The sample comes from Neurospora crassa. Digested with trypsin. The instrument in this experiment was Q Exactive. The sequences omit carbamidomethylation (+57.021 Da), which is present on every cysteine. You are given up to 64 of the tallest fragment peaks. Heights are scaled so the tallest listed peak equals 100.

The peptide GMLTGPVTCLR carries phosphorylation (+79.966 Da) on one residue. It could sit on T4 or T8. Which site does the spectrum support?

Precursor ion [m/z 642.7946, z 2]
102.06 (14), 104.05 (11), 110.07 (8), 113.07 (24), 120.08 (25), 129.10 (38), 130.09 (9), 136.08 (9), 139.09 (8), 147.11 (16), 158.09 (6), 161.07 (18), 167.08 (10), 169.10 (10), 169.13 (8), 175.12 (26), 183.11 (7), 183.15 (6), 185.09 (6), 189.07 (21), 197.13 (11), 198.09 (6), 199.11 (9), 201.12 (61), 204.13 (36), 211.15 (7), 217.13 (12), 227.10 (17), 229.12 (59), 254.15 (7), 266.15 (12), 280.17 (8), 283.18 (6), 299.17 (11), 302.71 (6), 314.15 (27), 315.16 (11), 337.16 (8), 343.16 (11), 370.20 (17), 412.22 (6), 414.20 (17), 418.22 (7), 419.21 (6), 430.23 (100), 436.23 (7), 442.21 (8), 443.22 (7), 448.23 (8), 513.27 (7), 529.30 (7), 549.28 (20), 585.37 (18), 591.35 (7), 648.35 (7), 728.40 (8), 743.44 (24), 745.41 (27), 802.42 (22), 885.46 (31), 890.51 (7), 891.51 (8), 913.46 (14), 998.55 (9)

Position of the modification: T4. Written out: GMLT(ph)GPVTCLR. Ion evidence (y_4+ at 549.28, y_6+ at 745.41 and y_7+ at 802.42) fits T4, not T8.

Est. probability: 99%
Fragment assignments: immonium M = 104.05 | y_1-NH3+ = 158.09 | a_2+ = 161.07 | y_1+ = 175.12 | b_2+ = 189.07 | int. GPV = 254.15 | b_5-H3PO4+ = 442.21 | y_3+ = 448.23 | y_4+ = 549.28 | y_5+ = 648.35 | y_6+ = 745.41 | y_7+ = 802.42 | y_8-H3PO4+ = 885.46 | y_9-H3PO4+ = 998.55